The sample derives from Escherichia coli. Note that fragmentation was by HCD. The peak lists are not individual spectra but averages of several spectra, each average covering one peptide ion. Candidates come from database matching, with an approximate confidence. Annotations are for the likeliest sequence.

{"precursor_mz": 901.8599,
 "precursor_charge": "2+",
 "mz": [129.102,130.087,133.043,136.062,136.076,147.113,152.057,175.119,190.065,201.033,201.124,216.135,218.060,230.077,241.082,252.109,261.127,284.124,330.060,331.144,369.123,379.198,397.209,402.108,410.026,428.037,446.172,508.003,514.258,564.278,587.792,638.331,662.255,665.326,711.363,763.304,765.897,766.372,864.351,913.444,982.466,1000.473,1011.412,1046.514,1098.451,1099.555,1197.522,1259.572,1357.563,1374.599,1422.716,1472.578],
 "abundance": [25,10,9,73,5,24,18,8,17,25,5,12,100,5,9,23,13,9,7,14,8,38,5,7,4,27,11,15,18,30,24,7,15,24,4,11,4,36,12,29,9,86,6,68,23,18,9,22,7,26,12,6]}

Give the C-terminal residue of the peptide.
Lysine, written K.

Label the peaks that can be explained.
  147.113 y1
  662.255 y5
  763.304 y6
  864.351 y7
  1011.412 y8
  1098.451 y9
  1197.522 y10
  1357.563 y11
  1472.578 y12
  218.060 b2
  331.144 b3
  446.172 b4
  129.102 y1-H2O
  130.087 y1-NH3
  216.135 y2-H3PO4
  379.198 y3-H3PO4
  564.278 y5-H3PO4
  665.326 y6-H3PO4
  766.372 y7-H3PO4
  913.444 y8-H3PO4
  1000.473 y9-H3PO4
  1259.572 y11-H3PO4
  1374.599 y12-H3PO4
  190.065 a2
  133.043 immonium C(cam)
  136.076 immonium Y

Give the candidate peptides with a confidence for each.
#1 GC(cam)IDC(cam)VSFTTGQYS(ph)K (near certain)